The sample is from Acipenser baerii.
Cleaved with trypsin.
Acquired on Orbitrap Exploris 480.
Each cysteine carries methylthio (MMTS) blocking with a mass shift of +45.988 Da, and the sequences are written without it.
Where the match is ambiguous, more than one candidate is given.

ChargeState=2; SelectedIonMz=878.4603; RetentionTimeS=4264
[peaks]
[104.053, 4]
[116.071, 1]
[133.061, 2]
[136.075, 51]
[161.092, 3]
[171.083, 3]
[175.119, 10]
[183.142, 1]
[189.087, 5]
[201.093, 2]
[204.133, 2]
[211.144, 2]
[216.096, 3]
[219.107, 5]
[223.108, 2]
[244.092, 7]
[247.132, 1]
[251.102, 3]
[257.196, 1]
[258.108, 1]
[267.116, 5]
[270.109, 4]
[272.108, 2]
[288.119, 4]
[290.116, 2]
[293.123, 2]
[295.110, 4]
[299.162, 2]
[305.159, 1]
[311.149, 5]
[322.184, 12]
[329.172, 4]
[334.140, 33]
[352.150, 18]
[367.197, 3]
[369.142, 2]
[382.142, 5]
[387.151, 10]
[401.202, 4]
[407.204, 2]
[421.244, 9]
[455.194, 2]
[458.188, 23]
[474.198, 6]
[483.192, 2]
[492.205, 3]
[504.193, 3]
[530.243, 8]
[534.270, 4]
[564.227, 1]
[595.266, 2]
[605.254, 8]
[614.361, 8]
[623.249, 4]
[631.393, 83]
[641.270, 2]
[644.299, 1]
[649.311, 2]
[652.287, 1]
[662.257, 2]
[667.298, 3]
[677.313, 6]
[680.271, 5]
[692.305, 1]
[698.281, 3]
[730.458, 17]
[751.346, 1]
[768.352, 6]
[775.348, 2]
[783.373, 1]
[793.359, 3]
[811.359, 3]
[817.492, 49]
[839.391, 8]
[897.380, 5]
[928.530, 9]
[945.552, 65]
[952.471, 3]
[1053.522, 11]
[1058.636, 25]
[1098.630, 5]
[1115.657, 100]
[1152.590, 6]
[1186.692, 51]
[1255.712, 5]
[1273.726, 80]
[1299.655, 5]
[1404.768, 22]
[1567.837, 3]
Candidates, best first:
  TSYMSAGLQSVPIVFR (0.99)
Modifications: none
Error: +2.0 ppm
Bond coverage: 12 of 15
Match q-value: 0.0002
Protein: Pyruvate dehydrogenase E1 component subunit beta (PDHB, A0AAD8FZ47)
Protein positions: 130-145
Neutral mass: 1754.906 Da
Annotation: 1115.657 (y10), 631.393 (y5), 1273.726 (y12), 945.552 (y8), 136.075 (Imm-Y), 1186.692 (y11), 817.492 (y7), 334.140 (b3-H2O), 1058.636 (y9), 1404.768 (y13), 352.150 (b3), 730.458 (y6), 322.184 (y2), 175.119 (y1), 928.530 (y8-NH3), 614.361 (y5-NH3), 680.271 (b7-H2O), 189.087 (b2), 382.142 (internal SYM), 1255.712 (y12-H2O), 1098.630 (y10-NH3), 267.116 (internal YM-CO), 104.053 (Imm-M), 295.110 (internal YM), 623.249 (b6-H2O), 698.281 (b7), 251.102 (internal SY), 1567.837 (y14), 793.359 (b8-H2O), 161.092 (a2), 811.359 (b8), 216.096 (internal QS), 211.144 (internal PI), 483.192 (b4), 223.108 (internal SY-CO), 455.194 (a4), 272.108 (internal MSA-H2O), 290.116 (internal MSA), 783.373 (a8), 305.159 (y2-NH3)